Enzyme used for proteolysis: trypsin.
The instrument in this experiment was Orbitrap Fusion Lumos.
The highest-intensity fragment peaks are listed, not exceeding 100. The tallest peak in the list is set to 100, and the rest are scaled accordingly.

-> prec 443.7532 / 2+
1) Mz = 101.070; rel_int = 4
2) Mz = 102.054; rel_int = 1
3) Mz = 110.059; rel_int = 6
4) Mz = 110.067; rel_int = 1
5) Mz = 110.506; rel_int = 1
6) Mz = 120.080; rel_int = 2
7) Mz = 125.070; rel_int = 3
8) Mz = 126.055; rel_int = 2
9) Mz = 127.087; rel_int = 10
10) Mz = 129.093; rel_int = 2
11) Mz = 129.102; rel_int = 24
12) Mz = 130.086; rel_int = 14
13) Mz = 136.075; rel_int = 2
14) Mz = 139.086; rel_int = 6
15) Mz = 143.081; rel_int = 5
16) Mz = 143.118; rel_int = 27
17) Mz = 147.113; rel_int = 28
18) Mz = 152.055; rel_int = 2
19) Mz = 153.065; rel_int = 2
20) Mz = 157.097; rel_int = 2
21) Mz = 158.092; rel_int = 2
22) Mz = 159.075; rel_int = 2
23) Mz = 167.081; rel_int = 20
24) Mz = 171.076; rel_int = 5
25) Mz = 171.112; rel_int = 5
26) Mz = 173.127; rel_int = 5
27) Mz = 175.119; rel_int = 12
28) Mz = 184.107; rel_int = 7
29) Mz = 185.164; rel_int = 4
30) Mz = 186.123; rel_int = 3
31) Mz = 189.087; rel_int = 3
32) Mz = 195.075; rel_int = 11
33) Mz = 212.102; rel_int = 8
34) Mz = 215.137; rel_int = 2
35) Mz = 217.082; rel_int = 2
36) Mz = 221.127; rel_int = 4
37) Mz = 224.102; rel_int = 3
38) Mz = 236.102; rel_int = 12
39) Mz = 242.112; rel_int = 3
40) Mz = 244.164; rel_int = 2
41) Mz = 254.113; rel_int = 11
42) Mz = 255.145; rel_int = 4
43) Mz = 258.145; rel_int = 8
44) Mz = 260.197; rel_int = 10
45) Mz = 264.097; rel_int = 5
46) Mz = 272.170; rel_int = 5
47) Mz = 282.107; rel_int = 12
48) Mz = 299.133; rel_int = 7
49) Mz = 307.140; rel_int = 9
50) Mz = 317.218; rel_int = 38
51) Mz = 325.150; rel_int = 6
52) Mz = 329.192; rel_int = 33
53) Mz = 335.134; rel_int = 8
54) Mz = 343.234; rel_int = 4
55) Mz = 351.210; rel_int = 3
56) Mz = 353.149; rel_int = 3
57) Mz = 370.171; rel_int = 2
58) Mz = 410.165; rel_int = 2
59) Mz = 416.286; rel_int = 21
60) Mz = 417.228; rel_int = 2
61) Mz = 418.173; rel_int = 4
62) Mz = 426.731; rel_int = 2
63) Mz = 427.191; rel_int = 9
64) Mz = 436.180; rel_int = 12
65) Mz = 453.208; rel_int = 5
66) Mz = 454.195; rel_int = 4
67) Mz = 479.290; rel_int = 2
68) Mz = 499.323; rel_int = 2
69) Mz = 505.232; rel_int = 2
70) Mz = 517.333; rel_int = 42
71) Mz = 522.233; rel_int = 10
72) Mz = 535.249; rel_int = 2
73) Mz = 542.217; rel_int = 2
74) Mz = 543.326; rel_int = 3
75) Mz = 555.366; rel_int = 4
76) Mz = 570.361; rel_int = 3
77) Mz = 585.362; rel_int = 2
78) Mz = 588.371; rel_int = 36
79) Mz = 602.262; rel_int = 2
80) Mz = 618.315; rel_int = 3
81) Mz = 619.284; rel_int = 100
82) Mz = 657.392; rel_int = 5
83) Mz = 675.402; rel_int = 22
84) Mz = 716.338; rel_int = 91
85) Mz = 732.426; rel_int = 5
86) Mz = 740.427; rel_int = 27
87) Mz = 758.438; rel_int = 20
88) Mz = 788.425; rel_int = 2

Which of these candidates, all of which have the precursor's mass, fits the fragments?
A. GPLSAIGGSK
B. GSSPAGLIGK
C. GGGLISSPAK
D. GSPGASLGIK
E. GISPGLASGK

Best fit: D

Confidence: 99%
Peak assignments: {"147.113": "y1", "260.197": "y2", "317.218": "y3", "517.333": "y5", "588.371": "y6", "242.112": "b3", "299.133": "b4", "370.171": "b5", "129.102": "y1-H2O", "130.086": "y1-NH3", "499.323": "y5-H2O", "570.361": "y6-H2O", "224.102": "b3-H2O", "258.145": "internal SLG"}